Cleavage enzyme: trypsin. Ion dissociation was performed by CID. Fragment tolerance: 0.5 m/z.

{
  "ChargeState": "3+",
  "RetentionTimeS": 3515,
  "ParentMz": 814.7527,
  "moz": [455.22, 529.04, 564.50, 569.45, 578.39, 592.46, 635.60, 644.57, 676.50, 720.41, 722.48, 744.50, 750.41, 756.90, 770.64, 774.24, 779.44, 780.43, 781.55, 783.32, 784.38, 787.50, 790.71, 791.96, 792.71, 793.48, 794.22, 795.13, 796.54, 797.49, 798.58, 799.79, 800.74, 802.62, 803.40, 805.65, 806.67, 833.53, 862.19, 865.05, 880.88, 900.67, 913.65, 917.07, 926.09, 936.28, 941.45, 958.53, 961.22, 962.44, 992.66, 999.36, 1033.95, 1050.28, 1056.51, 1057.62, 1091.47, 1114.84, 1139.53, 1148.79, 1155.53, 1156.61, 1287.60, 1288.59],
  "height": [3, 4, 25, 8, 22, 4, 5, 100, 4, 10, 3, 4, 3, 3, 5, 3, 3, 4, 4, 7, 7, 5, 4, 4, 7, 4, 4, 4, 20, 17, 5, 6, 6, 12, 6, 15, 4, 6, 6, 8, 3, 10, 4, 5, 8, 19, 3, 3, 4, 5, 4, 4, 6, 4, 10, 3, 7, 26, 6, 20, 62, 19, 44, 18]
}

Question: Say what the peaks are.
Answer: y7 at 720.41 | y8 at 833.53 | y9 at 962.44 | y10 at 1091.47 | y12 at 1287.60 | y12++ at 644.57 | y14++ at 722.48 | y16++ at 865.05 | y17++ at 900.67 | y18++ at 936.28 | y19++ at 992.66 | y21++ at 1114.84 | b10 at 1056.51 | b11 at 1155.53 | b11++ at 578.39 | b13++ at 676.50 | b15++ at 805.65 | b17++ at 926.09 | b19++ at 1033.95 | b22++ at 1148.79 | b11-H2O++ at 569.45 | b15-H2O++ at 796.54 | b10 M+1 at 1057.62 | b11 M+1 at 1156.61 | y12 M+1 at 1288.59

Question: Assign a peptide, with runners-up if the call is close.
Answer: TIEDIAAERGVPVEEIQDTSAAK
How sure: almost certain